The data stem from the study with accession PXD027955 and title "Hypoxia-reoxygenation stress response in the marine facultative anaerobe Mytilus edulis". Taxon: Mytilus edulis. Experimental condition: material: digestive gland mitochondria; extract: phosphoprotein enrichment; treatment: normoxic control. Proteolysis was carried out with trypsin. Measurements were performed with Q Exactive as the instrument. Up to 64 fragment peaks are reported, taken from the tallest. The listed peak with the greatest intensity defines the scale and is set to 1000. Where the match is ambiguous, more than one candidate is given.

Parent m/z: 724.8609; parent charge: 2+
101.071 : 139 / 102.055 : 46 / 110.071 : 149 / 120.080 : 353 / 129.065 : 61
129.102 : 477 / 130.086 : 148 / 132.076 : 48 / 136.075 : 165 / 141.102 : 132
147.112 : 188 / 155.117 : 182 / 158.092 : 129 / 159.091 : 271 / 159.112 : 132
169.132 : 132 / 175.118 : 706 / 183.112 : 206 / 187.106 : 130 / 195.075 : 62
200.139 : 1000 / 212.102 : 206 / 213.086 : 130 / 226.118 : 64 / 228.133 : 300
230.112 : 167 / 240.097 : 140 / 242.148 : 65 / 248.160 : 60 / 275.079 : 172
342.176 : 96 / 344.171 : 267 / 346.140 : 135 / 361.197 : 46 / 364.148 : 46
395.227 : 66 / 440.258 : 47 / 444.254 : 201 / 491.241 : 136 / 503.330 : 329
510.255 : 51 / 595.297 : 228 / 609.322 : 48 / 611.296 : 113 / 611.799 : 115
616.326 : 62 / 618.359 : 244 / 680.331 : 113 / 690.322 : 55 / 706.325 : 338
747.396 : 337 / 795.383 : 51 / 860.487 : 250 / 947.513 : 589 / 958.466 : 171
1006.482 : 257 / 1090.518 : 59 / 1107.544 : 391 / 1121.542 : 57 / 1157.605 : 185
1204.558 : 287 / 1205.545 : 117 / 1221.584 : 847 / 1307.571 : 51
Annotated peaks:
102.055  Imm-E
158.092  y(1)-NH3+
175.118  y(1)+
200.139  a(2)+
228.133  b(2)+
275.079  internal-NC[Carbamidomethyl]
342.176  b(3)+
503.330  y(4)+
611.296  y(10)++
611.799  y(10)++ M+1
618.359  y(5)+
747.396  y(6)+
860.487  y(7)+
947.513  y(8)+
1090.518  y(9)-NH3+
1107.544  y(9)+
1204.558  y(10)-NH3+
1221.584  y(10)+
Peptide call: NINC[Carbamidomethyl]SIEDSLKR [high]
Elemental formula: C58H101N19O22S
Cleavages seen: 8 of 11
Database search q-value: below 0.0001
Protein: hydroxymethylglutaryl-CoA lyase (MEDL_30552, A0A8S3SFH5)
Position in protein: 137-148
Species: Mytilus edulis
Order not fixed by the main ion series: N1-I2, S9-K11